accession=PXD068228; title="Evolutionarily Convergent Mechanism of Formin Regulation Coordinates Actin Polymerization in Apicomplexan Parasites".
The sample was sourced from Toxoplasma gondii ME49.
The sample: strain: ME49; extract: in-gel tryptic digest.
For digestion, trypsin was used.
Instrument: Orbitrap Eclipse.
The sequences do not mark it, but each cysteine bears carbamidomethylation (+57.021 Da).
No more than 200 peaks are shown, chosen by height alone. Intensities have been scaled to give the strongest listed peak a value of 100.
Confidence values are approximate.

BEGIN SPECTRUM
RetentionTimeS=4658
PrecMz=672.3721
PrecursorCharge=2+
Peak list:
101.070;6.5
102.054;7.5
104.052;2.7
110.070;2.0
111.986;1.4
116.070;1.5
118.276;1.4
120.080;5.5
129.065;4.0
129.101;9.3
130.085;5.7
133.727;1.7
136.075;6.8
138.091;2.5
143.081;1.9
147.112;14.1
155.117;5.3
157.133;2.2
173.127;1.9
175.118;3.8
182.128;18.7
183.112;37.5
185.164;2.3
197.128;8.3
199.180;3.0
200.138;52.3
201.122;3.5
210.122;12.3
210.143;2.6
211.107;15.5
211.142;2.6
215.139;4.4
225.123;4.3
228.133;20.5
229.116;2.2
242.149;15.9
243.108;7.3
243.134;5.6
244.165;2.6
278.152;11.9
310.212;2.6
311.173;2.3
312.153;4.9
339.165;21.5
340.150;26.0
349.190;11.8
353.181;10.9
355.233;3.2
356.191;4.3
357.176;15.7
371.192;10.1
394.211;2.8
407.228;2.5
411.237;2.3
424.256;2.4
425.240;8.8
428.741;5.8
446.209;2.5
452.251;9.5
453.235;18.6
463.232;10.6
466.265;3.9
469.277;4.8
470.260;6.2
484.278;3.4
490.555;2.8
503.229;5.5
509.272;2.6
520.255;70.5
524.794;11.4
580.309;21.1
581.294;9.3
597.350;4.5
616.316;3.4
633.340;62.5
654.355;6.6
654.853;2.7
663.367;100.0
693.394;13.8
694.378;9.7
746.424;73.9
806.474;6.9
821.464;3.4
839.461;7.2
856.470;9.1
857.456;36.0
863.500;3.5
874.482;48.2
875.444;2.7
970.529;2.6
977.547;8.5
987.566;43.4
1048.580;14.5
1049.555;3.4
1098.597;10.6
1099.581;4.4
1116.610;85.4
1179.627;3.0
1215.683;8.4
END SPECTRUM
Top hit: QVELQLLGNAMK
Match probability: 0.99
PTMs: none
Formula: C58H102N16O18S
Calculated mass: 1342.7279 Da
Precursor error: +1.3 ppm
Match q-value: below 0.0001
Precursor neutral mass: 1342.730 Da
Stretches of unproven order: none
Identified fragments: 147.112 y1, 278.152 y2, 349.190 y3, 463.232 y4, 520.255 y5, 633.340 y6, 746.424 y7, 874.482 y8, 987.566 y9, 1116.610 y10, 1215.683 y11, 228.133 b2, 357.176 b3, 470.260 b4, 129.101 y1-H2O, 130.085 y1-NH3, 446.209 y4-NH3, 503.229 y5-NH3, 616.316 y6-NH3, 857.456 y8-NH3, 970.529 y9-NH3, 1098.597 y10-H2O, 1099.581 y10-NH3, 210.122 b2-H2O, 211.107 b2-NH3, 339.165 b3-H2O, 340.150 b3-NH3, 452.251 b4-H2O, 453.235 b4-NH3, 580.309 b5-H2O, 581.294 b5-NH3, 693.394 b6-H2O, 694.378 b6-NH3, 806.474 b7-H2O, 863.500 b8-H2O, 977.547 b9-H2O, 1048.580 b10-H2O, 1049.555 b10-NH3, 1179.627 b11-H2O, 101.070 a1, 200.138 a2, 663.367 precursor-H2O²⁺, 201.122 int(VE-CO), 215.139 int(EL-CO), 225.123 int(EL-H2O), 229.116 int(VE), 242.149 int(LQ), 243.108 int(GNA), 243.134 int(EL), 353.181 int(ELQ-H2O), 355.233 int(LQL), 356.191 int(LGNA), 371.192 int(ELQ), 484.278 int(ELQL), 102.054 imm. E, 104.052 imm. M